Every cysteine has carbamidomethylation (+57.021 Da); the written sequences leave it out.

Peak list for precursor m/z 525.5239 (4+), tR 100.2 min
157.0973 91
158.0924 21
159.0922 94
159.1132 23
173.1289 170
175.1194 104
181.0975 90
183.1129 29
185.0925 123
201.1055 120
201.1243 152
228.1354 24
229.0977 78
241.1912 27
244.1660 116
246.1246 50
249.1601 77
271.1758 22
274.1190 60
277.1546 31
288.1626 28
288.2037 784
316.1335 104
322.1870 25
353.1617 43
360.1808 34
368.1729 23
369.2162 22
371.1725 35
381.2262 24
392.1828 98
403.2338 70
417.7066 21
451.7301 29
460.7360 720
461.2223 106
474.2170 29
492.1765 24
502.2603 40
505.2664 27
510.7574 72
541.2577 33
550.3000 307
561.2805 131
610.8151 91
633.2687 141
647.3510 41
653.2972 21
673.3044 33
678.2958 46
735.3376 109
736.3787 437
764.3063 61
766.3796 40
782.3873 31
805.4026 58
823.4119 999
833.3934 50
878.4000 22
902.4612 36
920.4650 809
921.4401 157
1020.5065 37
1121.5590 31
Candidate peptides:
1. YLDLFGGIVTVSVGHCHPK: 0.99
Modified residues: only the fixed ones
Formula: C96H147N25O26S
Calculated mass: 2098.0670 Da
Precursor mass error: -0.2 ppm
Backbone bonds with an ion: 13 of 18
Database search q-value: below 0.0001
Protein: Alanine--glyoxylate aminotransferase 2, mitochondrial (A0A8R1WNA8)
Peak assignments: 244.17 y_2 | 249.16 a_2 | 277.15 b_2 | 368.17 y_6(2+) | 381.23 y_3 | 392.18 b_3 | 417.71 y_7(2+) | 461.22 y_8(2+) | 505.27 b_4 | 510.76 y_9(2+) | 541.26 y_4 | 561.28 y_10(2+) | 610.82 y_11(2+) | 735.34 y_6 | 766.38 b_7 | 921.44 y_8 | 1020.51 y_9 | 1121.56 y_10
Probably mixed in: MPSWFDLR [z=2] - 175.12 y_1 | 288.20 y_2 | 316.13 b_3 | 403.23 y_3 | 550.30 y_4 | 736.38 y_5 | 764.31 b_6 | 823.41 y_6 | 920.47 y_7

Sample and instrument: The sample was taken from Bombyx mori. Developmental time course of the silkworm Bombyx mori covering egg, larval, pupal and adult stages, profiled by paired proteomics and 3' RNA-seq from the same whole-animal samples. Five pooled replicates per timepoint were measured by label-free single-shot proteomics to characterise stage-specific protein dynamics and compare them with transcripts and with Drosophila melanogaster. Recorded for this sample: material: whole animal; time: pupa, day 3 post-pupation; stage: pupa. Digested with trypsin. These are HCD spectra acquired on Orbitrap Exploris 480.